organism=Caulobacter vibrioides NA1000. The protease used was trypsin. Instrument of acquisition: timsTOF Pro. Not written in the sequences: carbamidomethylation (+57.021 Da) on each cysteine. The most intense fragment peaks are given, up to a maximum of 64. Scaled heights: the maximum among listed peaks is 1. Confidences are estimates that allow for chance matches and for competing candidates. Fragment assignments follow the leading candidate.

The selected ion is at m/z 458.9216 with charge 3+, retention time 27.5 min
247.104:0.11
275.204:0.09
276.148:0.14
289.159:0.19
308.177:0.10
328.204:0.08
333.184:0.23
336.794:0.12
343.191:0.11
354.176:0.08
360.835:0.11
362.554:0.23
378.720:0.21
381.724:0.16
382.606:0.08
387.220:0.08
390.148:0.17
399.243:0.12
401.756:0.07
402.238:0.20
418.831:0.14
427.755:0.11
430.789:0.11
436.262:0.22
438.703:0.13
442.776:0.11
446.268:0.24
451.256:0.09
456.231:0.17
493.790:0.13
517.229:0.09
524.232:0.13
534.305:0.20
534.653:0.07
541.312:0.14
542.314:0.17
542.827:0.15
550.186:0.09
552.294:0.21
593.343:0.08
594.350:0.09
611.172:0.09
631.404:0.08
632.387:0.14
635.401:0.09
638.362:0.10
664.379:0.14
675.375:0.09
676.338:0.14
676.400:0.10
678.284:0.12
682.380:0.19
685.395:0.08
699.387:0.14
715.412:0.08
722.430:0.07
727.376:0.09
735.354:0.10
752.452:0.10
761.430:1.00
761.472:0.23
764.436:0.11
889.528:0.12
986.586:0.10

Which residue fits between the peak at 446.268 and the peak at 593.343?
gap=147.075; residue=phenylalanine (F); residue mass=147.068

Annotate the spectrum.
333.184 → y3
436.262 → y8-18(2+)
446.268 → y4
493.790 → y9(2+)
541.312 → internal-PKPAF
542.314 → y10(2+)
593.343 → y5
638.362 → internal-PPKPAF
664.379 → y6
761.430 → y7
889.528 → y8
986.586 → y9

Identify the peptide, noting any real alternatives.
1. GYAPPKPAFIGTR (secure, 99%)

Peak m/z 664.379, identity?
m/z 664.379 corresponds to y6, i.e. the last 6 residues (AFIGTR), charge 1+.